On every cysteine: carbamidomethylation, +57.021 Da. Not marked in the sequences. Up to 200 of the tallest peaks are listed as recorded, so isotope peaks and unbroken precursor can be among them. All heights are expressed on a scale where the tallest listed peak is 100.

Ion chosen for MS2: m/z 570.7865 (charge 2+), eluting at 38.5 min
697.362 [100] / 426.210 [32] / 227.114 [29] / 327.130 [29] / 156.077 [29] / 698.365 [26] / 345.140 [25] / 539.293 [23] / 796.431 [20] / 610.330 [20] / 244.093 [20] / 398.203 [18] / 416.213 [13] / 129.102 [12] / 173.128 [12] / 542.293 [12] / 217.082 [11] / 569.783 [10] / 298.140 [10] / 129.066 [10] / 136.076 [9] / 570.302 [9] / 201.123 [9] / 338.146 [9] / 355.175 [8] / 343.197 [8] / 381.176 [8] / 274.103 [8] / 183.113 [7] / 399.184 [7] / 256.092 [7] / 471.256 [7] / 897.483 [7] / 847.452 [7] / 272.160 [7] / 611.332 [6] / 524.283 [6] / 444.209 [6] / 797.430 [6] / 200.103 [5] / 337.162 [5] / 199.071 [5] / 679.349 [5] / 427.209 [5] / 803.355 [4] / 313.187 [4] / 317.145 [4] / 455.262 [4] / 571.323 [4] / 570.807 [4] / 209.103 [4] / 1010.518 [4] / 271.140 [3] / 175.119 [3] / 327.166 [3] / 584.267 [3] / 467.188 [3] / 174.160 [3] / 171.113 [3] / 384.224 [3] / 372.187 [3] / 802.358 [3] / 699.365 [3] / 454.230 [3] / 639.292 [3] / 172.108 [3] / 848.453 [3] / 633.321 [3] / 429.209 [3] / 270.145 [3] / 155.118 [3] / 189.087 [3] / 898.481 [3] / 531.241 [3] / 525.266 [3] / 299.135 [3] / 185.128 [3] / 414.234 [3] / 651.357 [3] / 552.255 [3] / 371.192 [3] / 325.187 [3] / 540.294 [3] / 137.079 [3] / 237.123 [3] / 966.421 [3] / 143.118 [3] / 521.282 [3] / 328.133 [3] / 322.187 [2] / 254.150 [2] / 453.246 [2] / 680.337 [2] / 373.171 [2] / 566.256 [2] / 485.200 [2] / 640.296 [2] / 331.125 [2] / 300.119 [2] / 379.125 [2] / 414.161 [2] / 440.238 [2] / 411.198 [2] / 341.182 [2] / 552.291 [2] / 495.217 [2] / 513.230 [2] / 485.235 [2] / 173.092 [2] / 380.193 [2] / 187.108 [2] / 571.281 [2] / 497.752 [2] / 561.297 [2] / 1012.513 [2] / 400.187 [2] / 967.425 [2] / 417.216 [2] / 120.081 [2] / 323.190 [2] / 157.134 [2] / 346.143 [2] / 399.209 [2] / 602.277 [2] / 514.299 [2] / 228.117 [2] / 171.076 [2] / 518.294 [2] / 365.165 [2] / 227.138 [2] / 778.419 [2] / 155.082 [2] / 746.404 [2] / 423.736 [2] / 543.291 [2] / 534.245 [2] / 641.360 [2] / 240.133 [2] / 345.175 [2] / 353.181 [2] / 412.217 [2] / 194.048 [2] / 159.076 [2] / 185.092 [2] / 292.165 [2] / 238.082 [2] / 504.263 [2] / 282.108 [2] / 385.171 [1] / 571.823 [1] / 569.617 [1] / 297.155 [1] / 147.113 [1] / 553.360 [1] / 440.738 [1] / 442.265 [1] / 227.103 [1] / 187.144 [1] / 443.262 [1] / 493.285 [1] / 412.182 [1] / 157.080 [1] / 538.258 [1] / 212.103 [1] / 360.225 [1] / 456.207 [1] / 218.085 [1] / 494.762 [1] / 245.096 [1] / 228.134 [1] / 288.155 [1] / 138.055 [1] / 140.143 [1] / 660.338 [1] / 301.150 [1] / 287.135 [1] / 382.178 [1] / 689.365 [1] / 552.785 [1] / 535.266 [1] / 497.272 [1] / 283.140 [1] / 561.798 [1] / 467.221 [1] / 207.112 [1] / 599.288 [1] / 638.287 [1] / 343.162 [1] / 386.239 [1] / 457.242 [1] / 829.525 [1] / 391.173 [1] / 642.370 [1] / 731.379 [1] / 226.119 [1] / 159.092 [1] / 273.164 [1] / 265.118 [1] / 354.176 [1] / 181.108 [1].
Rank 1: AGDTVSAIAQAH [0.99]
Mods: none; Calculated monoisotopic mass: 1139.5571 Da; Intensity explained: 63%; Bonds covered: 11 of 11; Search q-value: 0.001; Cleavage: one end was not made by the enzyme
What each peak is: 129.066 b2+, 156.077 y1+, 157.080 y1+ isotope, 157.134 internal-AI-CO, 159.076 internal-SA, 172.108 internal-AQ-CO, 173.128 internal-TV-CO, 183.113 internal-TV-H2O, 185.128 internal-AI, 187.108 internal-VS, 189.087 internal-DT-CO, 199.071 internal-DT-H2O, 200.103 internal-AQ, 201.123 internal-TV, 209.103 y2-H2O+, 217.082 internal-DT, 218.085 internal-DT isotope, 227.114 y2+, 228.117 y2+ isotope, 244.093 b3+, 245.096 b3+ isotope, 254.150 internal-SAI-H2O, 256.092 internal-GDT-H2O, 270.145 internal-TVS-H2O, 271.140 internal-AQA, 272.160 internal-SAI, 273.164 internal-SAI isotope, 274.103 internal-GDT, 288.155 internal-TVS, 297.155 y6-NH3++, 313.187 internal-IAQ, 317.145 a4+, 327.130 b4-H2O+, 328.133 b4-H2O+ isotope, 337.162 y3-H2O+, 338.146 y3-NH3+, 343.197 internal-SAIA, 345.140 b4+, 346.143 b4+ isotope, 355.175 y3+, 373.171 internal-GDTV, 384.224 internal-AIAQ, 416.213 a5+, 417.216 a5+ isotope, 426.210 y4+, 427.209 y4+ isotope, 440.238 y9-H2O++, 440.738 y9-H2O++ isotope, 444.209 b5+, 497.752 y10-H2O++, 513.230 b6-H2O+, 531.241 b6+, 535.266 y11++, 539.293 y5+, 540.294 y5+ isotope, 584.267 b7-H2O+, 602.277 b7+, 610.330 y6+, 611.332 y6+ isotope, 679.349 y7-H2O+, 680.337 y7-NH3+, 697.362 y7+, 698.365 y7+ isotope, 699.365 y7+ 2nd isotope, 778.419 y8-H2O+, 796.431 y8+, 797.430 y8+ isotope, 897.483 y9+, 898.481 y9+ isotope, 1012.513 y10+

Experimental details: The digest was prepared with trypsin. Run on Q Exactive HF.